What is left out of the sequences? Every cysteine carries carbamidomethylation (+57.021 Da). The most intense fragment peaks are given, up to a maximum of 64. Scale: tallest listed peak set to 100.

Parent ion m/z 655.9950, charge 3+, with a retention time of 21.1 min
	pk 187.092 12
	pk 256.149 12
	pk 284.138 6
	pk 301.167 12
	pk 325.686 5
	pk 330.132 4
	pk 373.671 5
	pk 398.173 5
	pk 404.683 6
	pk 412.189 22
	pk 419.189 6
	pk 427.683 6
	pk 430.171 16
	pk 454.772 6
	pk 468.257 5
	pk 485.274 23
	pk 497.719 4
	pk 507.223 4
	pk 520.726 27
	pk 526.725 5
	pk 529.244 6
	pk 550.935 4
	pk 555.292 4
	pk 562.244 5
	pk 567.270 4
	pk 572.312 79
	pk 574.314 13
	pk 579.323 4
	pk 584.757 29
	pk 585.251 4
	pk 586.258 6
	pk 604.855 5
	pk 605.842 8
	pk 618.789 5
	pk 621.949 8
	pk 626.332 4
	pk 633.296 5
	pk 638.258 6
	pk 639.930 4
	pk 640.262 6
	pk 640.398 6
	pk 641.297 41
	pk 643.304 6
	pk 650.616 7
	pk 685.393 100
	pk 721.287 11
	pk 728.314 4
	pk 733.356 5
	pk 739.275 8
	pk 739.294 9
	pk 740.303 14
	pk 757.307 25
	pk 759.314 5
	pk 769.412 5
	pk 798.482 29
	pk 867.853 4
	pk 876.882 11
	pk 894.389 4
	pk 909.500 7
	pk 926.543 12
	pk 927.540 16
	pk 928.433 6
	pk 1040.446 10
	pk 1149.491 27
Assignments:
- 485.274: y4
- 572.312: y5 +S
- 685.393: y6 +I
- 798.482: y7 +L
- 926.543: y8 +Q
- 430.171: b3 +EHY
- 757.307: b6 +PET
- 427.683: b7^2 +P
- 1040.446: b8 +W
- 520.726: b8^2
- 584.757: b9^2 +Q
- 641.297: b10^2 +L
- 468.257: y4-17
- 555.292: y5-17
- 909.500: y8-17
- 454.772: y8-18^2
- 638.258: b5-18
- 739.294: b6-18
- 284.138: int PW
ID: EHYPETPWQLISPNVR [firm, 99%]
Modifications: none
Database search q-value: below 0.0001
Protein's organism: Akkermansia muciniphila

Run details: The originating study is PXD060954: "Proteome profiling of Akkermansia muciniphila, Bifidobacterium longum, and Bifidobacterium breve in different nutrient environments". Sample source (organism): Akkermansia muciniphila ATCC BAA-835. Conditions of this sample: strain: ATCC BAA-835; treatment: monoculture; medium: BHI base medium; material: cell pellet; time: 24 h. Protease: trypsin. Note that the instrument was timsTOF Pro.